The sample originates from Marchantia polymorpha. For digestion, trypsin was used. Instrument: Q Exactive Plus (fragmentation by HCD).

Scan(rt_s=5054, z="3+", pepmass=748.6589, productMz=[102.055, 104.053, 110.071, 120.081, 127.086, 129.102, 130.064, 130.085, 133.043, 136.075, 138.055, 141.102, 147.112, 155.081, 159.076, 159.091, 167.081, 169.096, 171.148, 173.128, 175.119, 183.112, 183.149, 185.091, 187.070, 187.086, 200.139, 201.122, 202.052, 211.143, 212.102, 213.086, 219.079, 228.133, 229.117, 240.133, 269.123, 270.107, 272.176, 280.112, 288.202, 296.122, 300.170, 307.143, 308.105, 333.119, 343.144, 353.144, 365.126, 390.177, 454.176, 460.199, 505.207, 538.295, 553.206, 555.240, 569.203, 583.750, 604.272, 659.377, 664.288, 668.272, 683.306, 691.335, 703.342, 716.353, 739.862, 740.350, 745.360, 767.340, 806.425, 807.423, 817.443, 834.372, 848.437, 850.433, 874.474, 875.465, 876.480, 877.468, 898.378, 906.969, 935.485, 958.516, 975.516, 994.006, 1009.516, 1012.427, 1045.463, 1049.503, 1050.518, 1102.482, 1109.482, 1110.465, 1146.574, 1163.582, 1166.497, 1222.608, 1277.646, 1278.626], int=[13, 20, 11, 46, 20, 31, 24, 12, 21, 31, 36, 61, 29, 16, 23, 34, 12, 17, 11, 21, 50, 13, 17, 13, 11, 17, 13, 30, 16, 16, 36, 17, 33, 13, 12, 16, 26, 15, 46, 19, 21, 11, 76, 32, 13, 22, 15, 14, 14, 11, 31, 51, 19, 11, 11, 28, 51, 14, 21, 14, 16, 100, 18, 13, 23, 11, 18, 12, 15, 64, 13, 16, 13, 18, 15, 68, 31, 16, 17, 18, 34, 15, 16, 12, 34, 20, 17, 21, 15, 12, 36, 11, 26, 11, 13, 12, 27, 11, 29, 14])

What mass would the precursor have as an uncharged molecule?
Taking the proton mass 1.00728 off the m/z and then multiplying by 3 gives 2242.955 Da.

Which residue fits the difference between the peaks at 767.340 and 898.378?
Observed difference: 131.038. Matching residue: methionine (M). Residue mass: 131.040.

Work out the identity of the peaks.
668.272,y_5
300.170,b_2
767.340,y_6
569.203,y_4
460.199,b_3
120.081,imm F
272.176,a_2
898.378,y_7
159.091,imm W
219.079,y_3-NH3²⁺
307.143,y_2
129.102,y_1-H2O
454.176,y_3
147.112,y_1
555.240,y_9²⁺
1166.497,y_10
269.123,int. GPN
1109.482,y_9
703.342,y_6-CH4SO
133.043,imm C(cam)
604.272,y_5-CH4SO
1012.427,y_8
104.053,imm M
505.207,y_4-CH4SO
664.288,b_5
343.144,int. PNM
270.107,int. GPD
365.126,int. C(cam)FG
583.750,y_10²⁺
130.085,y_1-NH3
390.177,y_3-CH4SO

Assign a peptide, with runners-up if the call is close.
IWC(cam)FGPDTTGPNMVVDM(ox)C(cam)K
ID confidence: secure, 99%

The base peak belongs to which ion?
Ion y_5 is the peak at m/z 668.272: the last 5 residues (VDMCK), charge 1+.

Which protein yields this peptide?
Tr-type G domain-containing protein (AXG93_1040s1360, A0A176VGF7), residues 634 to 652.